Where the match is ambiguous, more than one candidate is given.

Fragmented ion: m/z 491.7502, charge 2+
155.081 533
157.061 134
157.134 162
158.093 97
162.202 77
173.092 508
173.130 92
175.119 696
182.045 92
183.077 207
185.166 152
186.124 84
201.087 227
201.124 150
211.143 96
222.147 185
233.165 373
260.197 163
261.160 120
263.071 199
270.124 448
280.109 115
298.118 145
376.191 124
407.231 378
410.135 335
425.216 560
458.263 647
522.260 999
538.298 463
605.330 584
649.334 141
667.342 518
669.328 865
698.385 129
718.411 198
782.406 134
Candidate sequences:
1. EALFDM[Oxidation]IK | 99%
Chemical formula: C44H71N9O14S
Theoretical neutral mass: 981.4841 Da
Precursor mass error: +1.8 ppm
Neutral mass: 981.486 Da
Residues whose order the peaks leave open: E1-A2, I7-K8
Peak labels: 522.260 -> y4; 669.328 -> y5; 458.263 -> y4-CH4SO; 605.330 -> y5-CH4SO; 173.092 -> a2; 407.231 -> y3; 410.135 -> internal FDM[Oxidation]; 201.087 -> b2; 183.077 -> b2-H2O; 718.411 -> y6-CH4SO; 260.197 -> y2; 782.406 -> y6

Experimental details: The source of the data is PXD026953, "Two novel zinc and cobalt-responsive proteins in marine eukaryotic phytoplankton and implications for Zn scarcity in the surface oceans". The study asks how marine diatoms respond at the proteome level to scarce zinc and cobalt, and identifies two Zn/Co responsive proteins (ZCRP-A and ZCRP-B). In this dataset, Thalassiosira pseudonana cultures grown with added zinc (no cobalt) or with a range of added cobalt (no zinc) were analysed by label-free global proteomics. The sample: organism: Thalassiosira pseudonana; strain: CCMP1335; material: whole cells; treatment: cobalt added (no zinc); time: log phase; medium: EDTA-buffered trace metal seawater medium. Digestion protease: trypsin. What were the spectra measured on? Q Exactive.